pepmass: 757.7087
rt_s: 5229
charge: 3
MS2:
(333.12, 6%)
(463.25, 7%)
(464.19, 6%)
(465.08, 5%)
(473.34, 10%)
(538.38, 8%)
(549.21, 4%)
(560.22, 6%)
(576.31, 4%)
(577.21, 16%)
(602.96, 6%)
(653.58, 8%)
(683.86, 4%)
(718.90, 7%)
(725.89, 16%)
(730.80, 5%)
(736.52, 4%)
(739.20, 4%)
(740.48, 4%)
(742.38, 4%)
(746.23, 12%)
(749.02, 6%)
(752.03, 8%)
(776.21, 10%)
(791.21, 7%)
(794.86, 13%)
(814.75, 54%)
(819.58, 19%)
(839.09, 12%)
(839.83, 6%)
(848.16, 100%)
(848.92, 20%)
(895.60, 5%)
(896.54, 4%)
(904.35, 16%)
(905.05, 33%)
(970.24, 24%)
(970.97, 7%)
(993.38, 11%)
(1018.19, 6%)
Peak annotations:
- 463.25: y2
- 576.31: y3
- 538.38: y7++
- 602.96: y8++
- 653.58: y9++
- 718.90: y10++
- 776.21: y11++
- 819.58: y12++
- 848.16: y13++
- 904.35: y14++
- 970.24: y15++
- 333.12: b3
- 577.21: b5
- 905.05: b16++
- 752.03: precursor-H2O+++
Sequences that fit:
1. FGQMLGSNMTEFHSQISK[TMT6plex] (prob. 99%)
Calculated monoisotopic mass: 2270.1027 Da; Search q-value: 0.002; Source protein: Cytoplasmic dynein 1 heavy chain 1 (DYNC1H1, Q14204); Position in protein: 1131-1148; Species: Homo sapiens; Observed mass: 2270.104 Da

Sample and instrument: The sample comes from Homo sapiens. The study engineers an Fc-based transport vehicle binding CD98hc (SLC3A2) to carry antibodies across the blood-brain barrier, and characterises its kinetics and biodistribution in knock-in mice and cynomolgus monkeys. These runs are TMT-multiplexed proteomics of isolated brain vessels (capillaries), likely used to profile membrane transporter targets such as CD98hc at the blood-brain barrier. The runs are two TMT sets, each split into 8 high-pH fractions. Digestion enzyme: trypsin. MS/MS on Orbitrap Fusion, fragmentation by CID. Fragments were measured at unit resolution, so match them within 0.5 m/z.